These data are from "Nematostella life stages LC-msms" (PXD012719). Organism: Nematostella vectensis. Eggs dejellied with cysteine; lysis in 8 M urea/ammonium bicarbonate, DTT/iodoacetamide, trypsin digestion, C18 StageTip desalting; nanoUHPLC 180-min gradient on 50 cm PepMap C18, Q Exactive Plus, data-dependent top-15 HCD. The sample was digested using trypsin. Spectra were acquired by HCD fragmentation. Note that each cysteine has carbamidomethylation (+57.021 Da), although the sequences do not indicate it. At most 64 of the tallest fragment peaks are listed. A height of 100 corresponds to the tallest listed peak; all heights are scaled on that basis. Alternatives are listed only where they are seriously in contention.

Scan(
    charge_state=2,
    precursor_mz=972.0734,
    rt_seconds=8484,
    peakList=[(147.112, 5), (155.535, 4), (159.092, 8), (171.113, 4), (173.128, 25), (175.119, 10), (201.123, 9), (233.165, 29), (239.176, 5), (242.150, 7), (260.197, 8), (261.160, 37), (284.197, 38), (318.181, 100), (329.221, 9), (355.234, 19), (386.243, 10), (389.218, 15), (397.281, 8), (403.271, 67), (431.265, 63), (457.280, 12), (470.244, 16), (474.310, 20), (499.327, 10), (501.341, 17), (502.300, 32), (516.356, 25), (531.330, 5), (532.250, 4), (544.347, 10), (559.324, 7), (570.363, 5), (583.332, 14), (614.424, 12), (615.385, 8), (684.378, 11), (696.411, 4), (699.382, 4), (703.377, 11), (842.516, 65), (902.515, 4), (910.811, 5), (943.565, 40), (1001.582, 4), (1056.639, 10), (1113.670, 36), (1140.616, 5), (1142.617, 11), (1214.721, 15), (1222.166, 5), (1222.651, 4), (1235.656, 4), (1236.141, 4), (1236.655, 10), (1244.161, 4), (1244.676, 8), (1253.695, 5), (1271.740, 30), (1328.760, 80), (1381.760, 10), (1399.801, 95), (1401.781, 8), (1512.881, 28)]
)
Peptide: FLGLIAGGTGITPMLQIIK
P(correct): 0.99
Other candidates: none
Chemical formula: C91H155N21O23S; Precursor mass error: -0.2 ppm; Cleavages seen: 15 of 18; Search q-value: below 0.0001; Precursor neutral mass: 1942.132 Da
Explained peaks: 318.181 [b3] | 1399.801 [y14] | 1328.760 [y13] | 403.271 [a4] | 842.516 [y7] | 431.265 [b4] | 943.565 [y8] | 284.197 [int(LGL)] | 261.160 [b2] | 1113.670 [y10] | 1271.740 [y12] | 233.165 [a2] | 1512.881 [y15] | 516.356 [a5] | 355.234 [int(LQI)] | 501.341 [y4] | 470.244 [int(PMLQ)] | 1214.721 [y11] | 614.424 [y5] | 1056.639 [y9] | 544.347 [b5] | 397.281 [int(LGLI)] | 615.385 [b6] | 260.197 [y2] | 242.150 [int(LQ)] | 147.112 [y1] | 171.113 [int(LG)] | 696.411 [int(PMLQII)]